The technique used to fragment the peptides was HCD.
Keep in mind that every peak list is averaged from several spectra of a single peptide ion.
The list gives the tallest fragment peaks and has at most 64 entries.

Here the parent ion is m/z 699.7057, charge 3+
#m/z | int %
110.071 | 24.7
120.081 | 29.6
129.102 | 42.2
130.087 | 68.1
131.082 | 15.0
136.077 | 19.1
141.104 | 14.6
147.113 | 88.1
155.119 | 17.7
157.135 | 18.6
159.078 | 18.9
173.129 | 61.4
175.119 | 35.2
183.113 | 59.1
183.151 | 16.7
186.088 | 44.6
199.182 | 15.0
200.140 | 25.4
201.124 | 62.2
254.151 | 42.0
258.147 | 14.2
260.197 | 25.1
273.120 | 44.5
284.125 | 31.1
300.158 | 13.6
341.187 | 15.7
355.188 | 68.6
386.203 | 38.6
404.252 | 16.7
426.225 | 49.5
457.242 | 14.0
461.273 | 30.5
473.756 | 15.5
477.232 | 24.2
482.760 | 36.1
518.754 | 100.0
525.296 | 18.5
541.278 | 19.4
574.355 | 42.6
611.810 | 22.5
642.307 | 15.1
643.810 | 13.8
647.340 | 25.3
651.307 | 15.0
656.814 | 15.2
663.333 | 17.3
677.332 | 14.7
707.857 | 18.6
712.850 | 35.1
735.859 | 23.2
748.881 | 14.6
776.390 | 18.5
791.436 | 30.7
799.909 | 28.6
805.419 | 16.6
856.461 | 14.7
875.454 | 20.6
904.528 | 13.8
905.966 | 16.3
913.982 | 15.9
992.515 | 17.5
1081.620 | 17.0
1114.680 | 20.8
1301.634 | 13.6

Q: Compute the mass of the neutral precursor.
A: 2096.095 Da, obtained as 3 × (m/z − 1.00728).

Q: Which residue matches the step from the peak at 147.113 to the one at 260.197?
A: The observed gap, 113.084, agrees with the residue mass of leucine or isoleucine (L/I), 113.084.

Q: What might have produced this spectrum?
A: LSANLALLSDVSMAVLGGSLK with a potassium ion in place of a proton (+37.956 Da) (unlocalised) [99%]

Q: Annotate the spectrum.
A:
y1: 147.113
y1-NH3: 130.087
b2: 201.124
a2: 173.129
b2-H2O: 183.113
SAN internal: 273.120
y6: 574.355
y1-H2O: 129.102
b3-H2O: 254.151
b4: 386.203
y5: 461.273
y16++: 799.909
y2: 260.197
y14++: 707.857
y20++: 992.515
y4: 404.252
y13-H2O++: 642.307
y13++: 651.307
y17++: 856.461
GSL internal: 258.147
y13: 1301.634

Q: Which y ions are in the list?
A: y1, y2, y4, y5, y6, y13, y14, y16, y17 and y20.